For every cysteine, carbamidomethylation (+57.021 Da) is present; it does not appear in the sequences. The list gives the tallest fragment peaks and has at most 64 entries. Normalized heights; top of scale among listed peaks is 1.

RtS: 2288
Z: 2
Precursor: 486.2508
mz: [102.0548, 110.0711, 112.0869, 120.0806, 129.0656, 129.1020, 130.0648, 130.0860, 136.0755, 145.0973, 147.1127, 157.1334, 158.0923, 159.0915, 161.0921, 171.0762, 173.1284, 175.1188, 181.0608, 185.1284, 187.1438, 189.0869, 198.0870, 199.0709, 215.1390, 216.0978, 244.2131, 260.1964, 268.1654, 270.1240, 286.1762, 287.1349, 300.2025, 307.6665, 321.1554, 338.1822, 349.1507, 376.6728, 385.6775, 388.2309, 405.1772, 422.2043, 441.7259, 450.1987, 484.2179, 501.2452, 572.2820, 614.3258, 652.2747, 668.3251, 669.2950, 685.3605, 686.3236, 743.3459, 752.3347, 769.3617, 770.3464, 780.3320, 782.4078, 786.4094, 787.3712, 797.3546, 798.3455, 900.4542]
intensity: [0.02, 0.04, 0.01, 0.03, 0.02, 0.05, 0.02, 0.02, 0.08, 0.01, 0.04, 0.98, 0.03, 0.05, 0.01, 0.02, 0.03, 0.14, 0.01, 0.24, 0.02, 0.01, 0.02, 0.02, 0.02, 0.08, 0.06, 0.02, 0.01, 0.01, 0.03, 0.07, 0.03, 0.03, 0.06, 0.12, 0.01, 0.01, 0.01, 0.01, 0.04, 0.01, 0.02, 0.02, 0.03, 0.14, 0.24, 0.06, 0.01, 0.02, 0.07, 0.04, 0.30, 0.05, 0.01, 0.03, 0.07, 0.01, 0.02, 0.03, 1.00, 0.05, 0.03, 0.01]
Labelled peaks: 175.1188 y1, 338.1822 y2, 501.2452 y3, 572.2820 y4, 686.3236 y5, 787.3712 y6, 900.4542 y7, 185.1284 b2, 286.1762 b3, 158.0923 y1-NH3, 321.1554 y2-NH3, 484.2179 y3-NH3, 669.2950 y5-NH3, 769.3617 y6-H2O, 770.3464 y6-NH3, 385.6775 y6-NH3^2, 441.7259 y7-H2O^2, 268.1654 b3-H2O, 157.1334 a2, 187.1438 IT-CO internal, 198.0870 TN-H2O internal, 215.1390 IT internal, 216.0978 TN internal, 287.1349 TNA internal, 349.1507 NAY internal, 450.1987 TNAY internal, 112.0869 immonium R-NH3, 136.0755 immonium Y
Suggested sequence: AITNAYYR
Match confidence: high, 99%
Other candidates: n/a
Mods: none; Molecular formula: C44H66N12O13; Error: -0.2 ppm; Matched intensity: 80%; Bond coverage: 7 of 7; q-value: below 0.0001; Measured neutral mass: 970.487 Da; Order not fixed by the main ion series: none

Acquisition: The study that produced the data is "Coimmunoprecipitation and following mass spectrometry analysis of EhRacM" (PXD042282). The biological material was derived from Entamoeba histolytica HM-1:IMSS. Sample details: strain: HM-1:IMSS; material: trophozoites; genotype: HA-EhRacM overexpression; treatment: DSP crosslinking; medium: BIS medium; extract: anti-HA co-immunoprecipitation eluate. The peptides come from proteins digested with trypsin. Spectra from Orbitrap Fusion Lumos.